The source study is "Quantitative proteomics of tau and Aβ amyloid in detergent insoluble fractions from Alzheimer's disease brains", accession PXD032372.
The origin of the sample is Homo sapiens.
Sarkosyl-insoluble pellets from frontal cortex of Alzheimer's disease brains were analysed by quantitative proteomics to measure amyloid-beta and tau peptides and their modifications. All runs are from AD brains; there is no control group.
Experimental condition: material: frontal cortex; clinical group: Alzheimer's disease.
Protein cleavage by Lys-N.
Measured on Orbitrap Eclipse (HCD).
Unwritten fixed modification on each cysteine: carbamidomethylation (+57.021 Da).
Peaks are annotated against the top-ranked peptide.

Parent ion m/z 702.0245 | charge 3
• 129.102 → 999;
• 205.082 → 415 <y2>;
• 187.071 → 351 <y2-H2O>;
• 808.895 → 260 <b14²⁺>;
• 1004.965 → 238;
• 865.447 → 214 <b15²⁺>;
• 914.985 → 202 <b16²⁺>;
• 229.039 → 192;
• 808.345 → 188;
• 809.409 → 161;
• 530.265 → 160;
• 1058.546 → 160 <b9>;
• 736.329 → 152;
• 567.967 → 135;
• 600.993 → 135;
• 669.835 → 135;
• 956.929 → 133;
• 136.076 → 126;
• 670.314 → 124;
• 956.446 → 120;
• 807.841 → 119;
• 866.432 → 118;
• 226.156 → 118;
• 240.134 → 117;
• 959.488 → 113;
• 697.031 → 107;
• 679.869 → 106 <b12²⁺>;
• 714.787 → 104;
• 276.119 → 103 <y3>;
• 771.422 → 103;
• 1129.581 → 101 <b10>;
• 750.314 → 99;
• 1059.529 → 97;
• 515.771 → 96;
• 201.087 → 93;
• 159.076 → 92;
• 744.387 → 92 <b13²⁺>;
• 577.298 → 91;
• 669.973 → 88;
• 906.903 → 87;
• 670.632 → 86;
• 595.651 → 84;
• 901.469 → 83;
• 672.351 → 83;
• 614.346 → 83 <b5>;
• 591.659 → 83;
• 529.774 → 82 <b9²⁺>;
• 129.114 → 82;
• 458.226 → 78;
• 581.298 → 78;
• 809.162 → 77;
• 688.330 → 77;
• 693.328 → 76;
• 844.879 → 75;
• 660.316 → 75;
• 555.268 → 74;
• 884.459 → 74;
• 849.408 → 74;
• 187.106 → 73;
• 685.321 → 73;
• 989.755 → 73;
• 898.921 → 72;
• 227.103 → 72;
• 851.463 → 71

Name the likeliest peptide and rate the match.
KVEEKSEEVATKEELVADA
Confidence: almost certain

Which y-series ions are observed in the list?
y2 and y3.

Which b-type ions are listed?
b5, b9, b10, b12, b13, b14, b15 and b16.

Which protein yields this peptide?
Neurofilament medium polypeptide (NEFM, P07197), residues 587 to 605.

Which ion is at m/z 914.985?
Peak at m/z 914.985, assigned b16²⁺: the first 16 residues (KVEEKSEEVATKEELV), charge 2+.